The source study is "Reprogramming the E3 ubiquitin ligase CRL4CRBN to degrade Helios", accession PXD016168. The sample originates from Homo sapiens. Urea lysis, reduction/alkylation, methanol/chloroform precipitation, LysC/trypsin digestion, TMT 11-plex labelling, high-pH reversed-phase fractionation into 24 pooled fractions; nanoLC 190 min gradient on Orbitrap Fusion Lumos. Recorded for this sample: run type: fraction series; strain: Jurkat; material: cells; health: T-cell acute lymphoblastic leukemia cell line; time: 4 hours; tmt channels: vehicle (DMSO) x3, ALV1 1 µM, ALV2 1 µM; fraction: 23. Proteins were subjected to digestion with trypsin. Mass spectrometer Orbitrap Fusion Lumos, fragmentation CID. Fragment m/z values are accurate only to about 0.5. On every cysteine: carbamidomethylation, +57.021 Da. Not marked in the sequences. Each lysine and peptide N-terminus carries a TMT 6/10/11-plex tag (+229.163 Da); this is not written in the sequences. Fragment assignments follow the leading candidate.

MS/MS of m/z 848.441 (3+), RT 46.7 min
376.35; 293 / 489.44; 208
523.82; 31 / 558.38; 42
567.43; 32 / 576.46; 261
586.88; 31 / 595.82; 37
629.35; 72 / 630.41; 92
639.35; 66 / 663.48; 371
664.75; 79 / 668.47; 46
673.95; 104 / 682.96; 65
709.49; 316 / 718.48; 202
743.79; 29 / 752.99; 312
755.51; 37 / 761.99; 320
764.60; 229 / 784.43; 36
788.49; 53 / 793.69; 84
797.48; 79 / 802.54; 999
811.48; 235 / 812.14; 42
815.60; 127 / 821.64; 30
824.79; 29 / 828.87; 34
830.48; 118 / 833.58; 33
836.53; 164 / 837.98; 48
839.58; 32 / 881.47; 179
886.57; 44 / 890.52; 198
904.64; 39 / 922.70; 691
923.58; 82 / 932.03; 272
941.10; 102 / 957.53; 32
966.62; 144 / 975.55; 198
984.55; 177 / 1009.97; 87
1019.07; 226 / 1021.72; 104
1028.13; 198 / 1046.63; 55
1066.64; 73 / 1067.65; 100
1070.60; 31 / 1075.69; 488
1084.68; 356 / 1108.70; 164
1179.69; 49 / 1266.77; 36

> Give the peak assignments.
376.35: y1 +K | 489.44: y2 +I | 576.46: y3 +S | 663.48: y4 +S | 764.60: y5 +T | 922.70: y7 +AS | 1021.72: y8 +V | 1108.70: y9 +S | 1179.69: y10 +A | 1266.77: y11 +S | 668.47: b4 | 755.51: b5 +S | 1046.63: b8 +SGF | 523.82: b8(2+) | 567.43: b9(2+) +S | 595.82: b10(2+) +G | 639.35: b11(2+) +S | 682.96: b12(2+) +S | 718.48: b13(2+) +A | 761.99: b14(2+) +S | 811.48: b15(2+) +V | 890.52: b17(2+) +AS | 941.10: b18(2+) +T | 984.55: b19(2+) +S | 1028.13: b20(2+) +S | 1084.68: b21(2+) +I | 833.58: y6-H2O | 904.64: y7-H2O | 630.41: b11-H2O(2+) | 673.95: b12-H2O(2+) | 709.49: b13-H2O(2+) | 752.99: b14-H2O(2+) | 802.54: b15-H2O(2+) | 837.98: b16-H2O(2+) | 932.03: b18-H2O(2+) | 975.55: b19-H2O(2+) | 1019.07: b20-H2O(2+) | 1075.69: b21-H2O(2+) | 881.47: b7-H2O or b17-H2O(2+) | 923.58: y7 M+1

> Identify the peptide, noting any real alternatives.
EATHSSGFSGSSASVASTSSIK
Reliability: very strong, 99%

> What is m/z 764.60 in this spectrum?
m/z 764.60, ion y5, the last 5 residues (TSSIK), charge 1+.

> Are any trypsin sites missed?
No missed cleavages.